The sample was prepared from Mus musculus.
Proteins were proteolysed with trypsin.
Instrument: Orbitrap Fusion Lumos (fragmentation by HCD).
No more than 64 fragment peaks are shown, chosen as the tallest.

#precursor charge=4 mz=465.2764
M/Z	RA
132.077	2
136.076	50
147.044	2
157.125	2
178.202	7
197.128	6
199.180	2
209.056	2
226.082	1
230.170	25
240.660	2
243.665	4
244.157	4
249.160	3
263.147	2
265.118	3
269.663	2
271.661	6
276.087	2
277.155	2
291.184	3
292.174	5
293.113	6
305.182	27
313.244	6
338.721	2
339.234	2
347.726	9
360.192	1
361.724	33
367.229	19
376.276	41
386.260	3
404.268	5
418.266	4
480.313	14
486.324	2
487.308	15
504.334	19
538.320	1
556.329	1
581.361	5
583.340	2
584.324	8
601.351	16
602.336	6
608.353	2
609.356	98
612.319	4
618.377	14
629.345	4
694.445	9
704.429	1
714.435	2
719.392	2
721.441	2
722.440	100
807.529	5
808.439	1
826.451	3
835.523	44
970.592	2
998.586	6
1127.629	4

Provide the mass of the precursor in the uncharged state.
1857.076 Da [(m/z − 1.00728) × 4].

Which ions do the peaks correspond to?
376.276 [y1], 504.334 [y2], 618.377 [y3], 367.229 [b1], 480.313 [b2], 240.660 [b2 2+], 609.356 [b3], 305.182 [b3 2+], 722.440 [b4], 361.724 [b4 2+], 835.523 [b5], 418.266 [b5 2+], 998.586 [b6], 1127.629 [b7], 486.324 [y2-H2O], 487.308 [y2-NH3], 244.157 [y2-NH3 2+], 601.351 [y3-NH3], 714.435 [y4-NH3], 704.429 [b4-H2O], 339.234 [a1], 581.361 [a3], 694.445 [a4], 807.529 [a5], 970.592 [a6], 249.160 [internal-IY-CO], 265.118 [internal-YE-CO], 277.155 [internal-IY], 293.113 [internal-YE], 136.076 [Imm-Y], 230.170 [tag ion]

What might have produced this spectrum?
1. [TMT6plex]-HLEIIYEINQK[TMT6plex] | 0.99